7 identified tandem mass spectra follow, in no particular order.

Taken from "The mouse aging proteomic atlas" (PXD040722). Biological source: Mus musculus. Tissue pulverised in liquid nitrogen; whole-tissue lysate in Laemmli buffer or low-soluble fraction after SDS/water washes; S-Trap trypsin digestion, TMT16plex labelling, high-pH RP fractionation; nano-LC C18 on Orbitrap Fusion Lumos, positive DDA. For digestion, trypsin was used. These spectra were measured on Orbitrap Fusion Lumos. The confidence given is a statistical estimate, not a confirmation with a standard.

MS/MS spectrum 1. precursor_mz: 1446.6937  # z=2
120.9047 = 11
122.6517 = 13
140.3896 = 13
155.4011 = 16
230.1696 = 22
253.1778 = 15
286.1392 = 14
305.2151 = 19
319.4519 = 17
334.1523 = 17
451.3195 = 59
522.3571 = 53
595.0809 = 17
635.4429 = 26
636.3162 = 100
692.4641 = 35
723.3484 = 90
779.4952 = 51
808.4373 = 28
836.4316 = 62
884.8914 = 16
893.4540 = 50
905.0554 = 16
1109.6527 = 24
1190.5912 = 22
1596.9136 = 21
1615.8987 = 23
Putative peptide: [+304.2071]-SEDSIGPEAGC[+45.9877]EEEGSSVSGLAK[+304.2071]
Certainty: 90%
Other candidates: none found
Source protein: Clustered mitochondria protein homolog (Cluh, Q5SW19)
Fragment assignments:
whole tag: 305.2151
y1: 451.3195
y2: 522.3571
y3: 635.4429
b3: 636.3162
y4: 692.4641
b4: 723.3484
y5: 779.4952
a5: 808.4373
b5: 836.4316
b6: 893.4540
y9: 1109.6527
b9: 1190.5912

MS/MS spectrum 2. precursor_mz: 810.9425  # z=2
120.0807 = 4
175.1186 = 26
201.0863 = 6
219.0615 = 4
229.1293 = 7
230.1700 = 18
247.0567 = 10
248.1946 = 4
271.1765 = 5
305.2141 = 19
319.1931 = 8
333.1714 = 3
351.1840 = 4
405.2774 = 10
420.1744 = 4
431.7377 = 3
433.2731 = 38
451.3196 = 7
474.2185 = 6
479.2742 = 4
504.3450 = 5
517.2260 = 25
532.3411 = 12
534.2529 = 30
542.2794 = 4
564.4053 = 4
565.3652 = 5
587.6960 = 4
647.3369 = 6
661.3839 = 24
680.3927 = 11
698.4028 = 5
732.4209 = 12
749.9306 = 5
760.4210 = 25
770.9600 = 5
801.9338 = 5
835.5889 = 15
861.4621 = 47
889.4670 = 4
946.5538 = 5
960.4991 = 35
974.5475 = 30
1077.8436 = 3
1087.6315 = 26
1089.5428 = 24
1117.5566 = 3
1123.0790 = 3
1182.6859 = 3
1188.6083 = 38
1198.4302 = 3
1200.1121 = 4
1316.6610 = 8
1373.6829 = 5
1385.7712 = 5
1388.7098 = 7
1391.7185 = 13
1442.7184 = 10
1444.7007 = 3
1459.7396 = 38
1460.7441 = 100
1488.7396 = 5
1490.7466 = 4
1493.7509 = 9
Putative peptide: [+304.2071]-QVEAELLPC[+45.9877]LR
Certainty: 90%
Other candidates: none found
Source protein: Aflatoxin B1 aldehyde reductase member 2 (Akr7a2, Q8CG76)
Fragment assignments:
y1: 175.1186
int(EA): 201.0863
int(PC[+45.9877]-CO): 219.0615
int(PC[+45.9877]): 247.0567
y2-NH3: 271.1765
whole tag: 305.2141
a1: 405.2774
y3-NH3: 420.1744
b1: 433.2731
a2: 504.3450
y4-NH3: 517.2260
b2: 532.3411
y4: 534.2529
y5: 647.3369
b3: 661.3839
b4: 732.4209
y6: 760.4210
prec-H2O 2+: 801.9338
b5: 861.4621
y7: 889.4670
a6: 946.5538
y8: 960.4991
b6: 974.5475
b7: 1087.6315
y9: 1089.5428
y10: 1188.6083
b9-NH3: 1316.6610

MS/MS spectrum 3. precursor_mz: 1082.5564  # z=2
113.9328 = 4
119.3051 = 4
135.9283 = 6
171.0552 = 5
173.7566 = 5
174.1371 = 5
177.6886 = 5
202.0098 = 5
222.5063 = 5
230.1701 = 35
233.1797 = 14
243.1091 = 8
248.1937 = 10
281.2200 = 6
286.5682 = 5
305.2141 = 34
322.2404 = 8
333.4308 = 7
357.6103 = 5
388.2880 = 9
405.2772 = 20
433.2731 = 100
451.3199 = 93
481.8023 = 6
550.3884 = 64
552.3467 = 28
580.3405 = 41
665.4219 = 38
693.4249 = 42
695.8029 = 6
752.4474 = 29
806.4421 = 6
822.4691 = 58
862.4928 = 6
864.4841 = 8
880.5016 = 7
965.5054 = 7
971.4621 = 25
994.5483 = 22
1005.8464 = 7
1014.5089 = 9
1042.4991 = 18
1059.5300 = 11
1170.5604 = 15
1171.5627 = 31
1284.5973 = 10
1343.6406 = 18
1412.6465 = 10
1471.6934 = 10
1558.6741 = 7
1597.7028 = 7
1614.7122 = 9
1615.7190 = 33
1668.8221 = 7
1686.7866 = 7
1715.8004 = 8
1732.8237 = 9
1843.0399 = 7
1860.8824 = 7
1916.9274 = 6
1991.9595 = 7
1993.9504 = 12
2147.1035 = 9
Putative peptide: [+304.2071]-QFLEC[+45.9877]AQNQSDVK[+304.2071]
Certainty: 90%
Other candidates: none found
Fragment assignments:
int(QN): 243.1091
whole tag: 305.2141
a1: 405.2772
b1: 433.2731
y1: 451.3199
y2: 550.3884
a2: 552.3467
b2: 580.3405
y3: 665.4219
b3: 693.4249
y4: 752.4474
b4: 822.4691
y5-H2O: 862.4928
y5: 880.5016
b5: 971.4621
y6: 994.5483
a6: 1014.5089
b6: 1042.4991
b7: 1170.5604
b8: 1284.5973
b9: 1412.6465
y10: 1471.6934
b11-NH3: 1597.7028
b11: 1614.7122

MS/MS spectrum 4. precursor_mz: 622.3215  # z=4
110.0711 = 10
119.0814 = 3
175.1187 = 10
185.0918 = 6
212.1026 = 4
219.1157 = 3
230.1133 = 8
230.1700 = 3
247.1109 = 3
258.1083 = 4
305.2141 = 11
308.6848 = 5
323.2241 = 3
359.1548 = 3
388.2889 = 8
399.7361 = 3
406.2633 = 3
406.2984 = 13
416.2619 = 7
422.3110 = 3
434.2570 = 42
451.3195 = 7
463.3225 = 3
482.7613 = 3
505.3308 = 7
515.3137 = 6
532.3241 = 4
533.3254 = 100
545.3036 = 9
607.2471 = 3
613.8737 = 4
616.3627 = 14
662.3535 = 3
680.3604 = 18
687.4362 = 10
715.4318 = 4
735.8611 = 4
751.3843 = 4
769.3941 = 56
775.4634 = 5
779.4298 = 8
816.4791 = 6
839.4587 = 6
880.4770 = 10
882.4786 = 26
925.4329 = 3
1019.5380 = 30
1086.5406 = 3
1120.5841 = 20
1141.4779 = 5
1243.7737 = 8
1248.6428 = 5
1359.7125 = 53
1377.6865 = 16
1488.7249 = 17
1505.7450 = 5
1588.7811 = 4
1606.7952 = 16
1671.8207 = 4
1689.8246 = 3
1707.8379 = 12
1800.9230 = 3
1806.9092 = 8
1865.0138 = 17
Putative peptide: (tmtpro)-EVM(ox)VTTQEQTHISHEQIR
Certainty: 99%
Other candidates: none found
Bond coverage: 15 of 17 | Source protein: Titin (Ttn, A2ASS6)
Fragment assignments:
imm. H: 110.0711
y1: 175.1187
int(TQ-H2O): 212.1026
int(VM(ox)-CO): 219.1157
int(TQ): 230.1133
int(VM(ox)): 247.1109
int(QE): 258.1083
whole tag: 305.2141
int(TQE): 359.1548
a1: 406.2633
y3: 416.2619
b1: 434.2570
a2: 505.3308
b2-H2O: 515.3137
b2: 533.3254
y4: 545.3036
b3-CH4SO: 616.3627
b3-H2O: 662.3535
b3: 680.3604
b4-CH4SO: 715.4318
y6-H2O: 751.3843
y6: 769.3941
b4: 779.4298
b5-CH4SO: 816.4791
b5: 880.4770
y7: 882.4786
y8: 1019.5380
y9: 1120.5841
y10: 1248.6428
y11: 1377.6865
y12-NH3: 1488.7249
y12: 1505.7450
y13-H2O: 1588.7811
y13: 1606.7952
y14-H2O: 1689.8246
y14: 1707.8379
y15: 1806.9092

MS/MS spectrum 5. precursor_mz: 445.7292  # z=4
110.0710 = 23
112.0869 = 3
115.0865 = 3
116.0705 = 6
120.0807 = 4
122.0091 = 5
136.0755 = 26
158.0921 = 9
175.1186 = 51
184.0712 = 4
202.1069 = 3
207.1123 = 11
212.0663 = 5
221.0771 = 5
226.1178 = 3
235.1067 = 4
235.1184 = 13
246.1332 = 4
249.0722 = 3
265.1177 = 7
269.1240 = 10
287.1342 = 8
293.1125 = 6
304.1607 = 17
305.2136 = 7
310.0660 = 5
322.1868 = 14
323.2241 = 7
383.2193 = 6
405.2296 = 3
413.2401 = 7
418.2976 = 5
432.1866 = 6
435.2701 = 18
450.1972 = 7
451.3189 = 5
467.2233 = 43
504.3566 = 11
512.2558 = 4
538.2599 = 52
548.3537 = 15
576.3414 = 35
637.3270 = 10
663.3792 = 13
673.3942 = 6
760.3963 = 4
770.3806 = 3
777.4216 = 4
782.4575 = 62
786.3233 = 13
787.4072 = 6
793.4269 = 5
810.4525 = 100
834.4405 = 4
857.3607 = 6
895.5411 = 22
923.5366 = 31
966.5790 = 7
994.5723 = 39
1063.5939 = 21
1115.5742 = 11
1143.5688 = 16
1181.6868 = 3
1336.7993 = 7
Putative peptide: [+304.2071]-RDPHLAC[+45.9877]VAYER
Certainty: 90%
Other candidates: none found
Fragment assignments:
imm. H: 110.0710
imm. R-NH3: 112.0869
imm. Y: 136.0755
y1-NH3: 158.0921
y1: 175.1186
int(AY-CO): 207.1123
int(C[+45.9877]V-CO): 221.0771
int(AY): 235.1067
int(PH): 235.1184
int(C[+45.9877]V): 249.0722
int(YE-CO): 265.1177
y2-NH3: 287.1342
int(YE): 293.1125
y2: 304.1607
whole tag: 305.2136
int(HLA): 322.1868
y3-NH3: 450.1972
y3: 467.2233
y4: 538.2599
b2: 576.3414
y5: 637.3270
b3: 673.3942
a4: 782.4575
y6: 786.3233
b4-NH3: 793.4269
b4: 810.4525
y7: 857.3607
a5: 895.5411
b5: 923.5366
a6: 966.5790
b6: 994.5723
a7: 1115.5742
b7: 1143.5688

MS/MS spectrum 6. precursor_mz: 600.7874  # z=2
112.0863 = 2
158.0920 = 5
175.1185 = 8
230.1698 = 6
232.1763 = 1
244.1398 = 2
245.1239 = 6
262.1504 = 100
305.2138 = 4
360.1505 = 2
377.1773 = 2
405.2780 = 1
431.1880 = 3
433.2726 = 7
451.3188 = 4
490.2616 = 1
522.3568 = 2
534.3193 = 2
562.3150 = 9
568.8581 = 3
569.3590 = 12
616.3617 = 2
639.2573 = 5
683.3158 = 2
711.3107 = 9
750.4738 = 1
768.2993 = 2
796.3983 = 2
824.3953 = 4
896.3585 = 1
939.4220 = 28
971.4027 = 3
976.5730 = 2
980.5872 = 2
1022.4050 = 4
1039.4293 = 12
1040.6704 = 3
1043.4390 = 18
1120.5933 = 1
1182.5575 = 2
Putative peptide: [+304.2071]-QEC[+45.9877]LDSR
Certainty: 90%
Other candidates: none found
Source protein: Proteasome subunit alpha type-1 (Psma1, Q9R1P4)
Fragment assignments:
imm. R-NH3: 112.0863
y1-NH3: 158.0920
y1: 175.1185
y2-H2O: 244.1398
y2-NH3: 245.1239
y2: 262.1504
whole tag: 305.2138
y3-NH3: 360.1505
y3: 377.1773
a1: 405.2780
b1: 433.2726
y4: 490.2616
a2: 534.3193
b2: 562.3150
y5: 639.2573
a3: 683.3158
b3: 711.3107
y6: 768.2993
a4: 796.3983
b4: 824.3953
b5: 939.4220

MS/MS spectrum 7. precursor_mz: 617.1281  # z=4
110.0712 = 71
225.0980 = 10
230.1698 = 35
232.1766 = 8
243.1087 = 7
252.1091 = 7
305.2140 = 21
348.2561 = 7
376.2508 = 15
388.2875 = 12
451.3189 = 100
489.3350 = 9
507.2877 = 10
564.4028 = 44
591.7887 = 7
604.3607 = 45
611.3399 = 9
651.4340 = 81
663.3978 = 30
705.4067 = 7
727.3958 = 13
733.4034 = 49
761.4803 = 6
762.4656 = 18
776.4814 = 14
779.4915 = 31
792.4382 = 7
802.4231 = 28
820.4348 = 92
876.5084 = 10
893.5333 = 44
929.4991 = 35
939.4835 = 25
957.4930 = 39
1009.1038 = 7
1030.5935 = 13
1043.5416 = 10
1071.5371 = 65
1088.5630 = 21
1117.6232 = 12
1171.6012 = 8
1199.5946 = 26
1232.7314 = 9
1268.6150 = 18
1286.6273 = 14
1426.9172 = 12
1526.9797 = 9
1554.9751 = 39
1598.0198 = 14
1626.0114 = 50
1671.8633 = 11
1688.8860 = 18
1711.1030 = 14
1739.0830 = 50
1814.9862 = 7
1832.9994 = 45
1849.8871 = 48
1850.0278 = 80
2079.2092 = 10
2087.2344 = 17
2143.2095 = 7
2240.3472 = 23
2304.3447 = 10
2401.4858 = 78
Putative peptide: (tmtpro)-K(tmtpro)K(tmtpro)QEQALM(ox)EK(tmtpro)
Certainty: 99%
Other candidates: none found
Bond coverage: 5 of 9 | Source protein: Formin-like protein 2 (Fmnl2, A2APV2)
Fragment assignments:
whole tag: 305.2140
y1: 451.3189
y3-CH4SO: 663.3978
y3: 727.3958
y4-CH4SO: 776.4814
b4: 1426.9172
a5: 1526.9797
b5: 1554.9751
a6: 1598.0198
b6: 1626.0114
a7: 1711.1030
b7: 1739.0830